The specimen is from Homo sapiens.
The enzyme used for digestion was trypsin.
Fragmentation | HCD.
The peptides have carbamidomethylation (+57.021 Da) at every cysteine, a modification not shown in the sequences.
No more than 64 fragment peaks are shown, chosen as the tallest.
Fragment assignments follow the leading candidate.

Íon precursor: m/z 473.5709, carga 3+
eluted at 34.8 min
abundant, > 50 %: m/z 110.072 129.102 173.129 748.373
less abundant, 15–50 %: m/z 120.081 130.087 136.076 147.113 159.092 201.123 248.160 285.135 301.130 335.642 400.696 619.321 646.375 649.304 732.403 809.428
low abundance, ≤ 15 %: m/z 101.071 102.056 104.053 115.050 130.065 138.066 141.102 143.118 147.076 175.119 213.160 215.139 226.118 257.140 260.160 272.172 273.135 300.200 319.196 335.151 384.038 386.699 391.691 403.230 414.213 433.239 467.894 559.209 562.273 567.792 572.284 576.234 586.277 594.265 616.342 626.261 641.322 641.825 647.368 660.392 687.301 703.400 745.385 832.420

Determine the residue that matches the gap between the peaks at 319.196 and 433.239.
A gap of 114.043 fits asparagine (N), residue mass 114.043.

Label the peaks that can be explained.
110.072 = immonium H; 120.081 = immonium F; 129.102 = y1-H2O; 130.087 = y1-NH3; 147.113 = y1; 159.092 = immonium W; 248.160 = y2; 257.140 = a2; 273.135 = int WN-CO; 285.135 = b2; 301.130 = int WN; 319.196 = y3; 335.151 = b5-H2O^2; 335.642 = b5-NH3^2; 391.691 = b6-H2O^2; 400.696 = b6^2; 414.213 = int LWN; 433.239 = y4; 467.894 = prec-NH3^3; 559.209 = b4; 567.792 = y9^2; 586.277 = b9^2; 619.321 = y5; 641.322 = y10^2; 641.825 = y10^2 iso1; 687.301 = b5; 732.403 = y6

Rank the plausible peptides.
- HFCNKLWNATK (high)